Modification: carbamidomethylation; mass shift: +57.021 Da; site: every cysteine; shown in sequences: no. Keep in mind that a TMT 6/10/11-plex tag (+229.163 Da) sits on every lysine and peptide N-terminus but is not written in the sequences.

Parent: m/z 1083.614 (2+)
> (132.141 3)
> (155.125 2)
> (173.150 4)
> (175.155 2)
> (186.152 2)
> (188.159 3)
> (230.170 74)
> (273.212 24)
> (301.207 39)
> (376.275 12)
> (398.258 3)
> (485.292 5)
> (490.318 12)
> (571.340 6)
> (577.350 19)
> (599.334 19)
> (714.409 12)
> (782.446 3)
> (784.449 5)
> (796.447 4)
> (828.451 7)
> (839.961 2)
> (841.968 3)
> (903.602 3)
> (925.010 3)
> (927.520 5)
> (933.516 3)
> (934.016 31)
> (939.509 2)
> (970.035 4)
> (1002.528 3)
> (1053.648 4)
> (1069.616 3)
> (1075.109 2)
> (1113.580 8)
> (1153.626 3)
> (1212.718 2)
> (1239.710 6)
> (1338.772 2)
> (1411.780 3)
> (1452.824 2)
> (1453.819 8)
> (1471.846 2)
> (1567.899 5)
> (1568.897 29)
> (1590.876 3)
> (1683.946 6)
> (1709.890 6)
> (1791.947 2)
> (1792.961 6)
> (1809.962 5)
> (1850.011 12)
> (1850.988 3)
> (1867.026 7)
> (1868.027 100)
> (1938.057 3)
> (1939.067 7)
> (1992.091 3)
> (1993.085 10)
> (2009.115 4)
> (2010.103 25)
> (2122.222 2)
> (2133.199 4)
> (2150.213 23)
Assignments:
whole tag	230.170
a1	273.212
b1	301.207
y1	376.275
b2	398.258
b3	485.292
y2	490.318
a4	571.340
y3	577.350
b4	599.334
y4	714.409
y10^2+	784.449
y5	828.451
y13-17^2+	925.010
y6	927.520
y13^2+	933.516
b6	1053.648
prec-17^2+	1075.109
y8	1113.580
b8	1239.710
b9	1338.772
b10	1452.824
y9-17	1453.819
y10	1567.899
Peptide: APSNPKGEVNHSNK 99%
PTMs: only the fixed ones | Monoisotopic mass: 2165.2161 Da | Matched intensity: 45% | Bond coverage: 11 of 13 | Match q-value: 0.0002 | Measured neutral mass: 2165.213 Da

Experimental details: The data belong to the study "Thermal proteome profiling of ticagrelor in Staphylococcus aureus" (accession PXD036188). The analysed material came from Staphylococcus aureus. Two-dimensional thermal proteome profiling (temperature and ticagrelor concentration) was used to find proteins whose stability or abundance changes when Staphylococcus aureus lysate or live cells are exposed to the antiplatelet drug ticagrelor. This was part of a study of drug combinations in Gram-positive bacteria, where ticagrelor synergised with cationic antibiotics. Experimental condition: tmt mix: ticagrelor doses and temperatures (2D thermal proteome profiling). enzyme=trypsin. Spectra from Q Exactive.